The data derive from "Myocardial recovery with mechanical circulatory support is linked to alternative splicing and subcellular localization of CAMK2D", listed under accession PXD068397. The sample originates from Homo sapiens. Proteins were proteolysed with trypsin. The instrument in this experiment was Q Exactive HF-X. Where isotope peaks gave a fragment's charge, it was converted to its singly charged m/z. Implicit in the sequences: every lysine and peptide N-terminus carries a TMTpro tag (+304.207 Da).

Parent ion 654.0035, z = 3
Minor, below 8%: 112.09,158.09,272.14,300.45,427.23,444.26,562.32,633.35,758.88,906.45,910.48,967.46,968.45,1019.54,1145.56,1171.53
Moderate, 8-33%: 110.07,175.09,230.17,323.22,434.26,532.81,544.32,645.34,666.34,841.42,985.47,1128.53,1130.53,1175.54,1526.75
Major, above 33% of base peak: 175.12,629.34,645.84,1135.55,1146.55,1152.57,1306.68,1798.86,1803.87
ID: EQAW[+15.9949]QRPDGQPATR (favoured)
Matched peaks: {"y1": 175.12, "y4": 444.26, "y6": 629.34, "y8": 841.42, "y13": 1526.75, "b1": 434.26, "b2": 562.32, "b3": 633.35, "b8 2+": 666.34, "b10 2+": 758.88, "y1-NH3": 158.09, "y4-NH3": 427.23, "imm(R-NH3)": 112.09}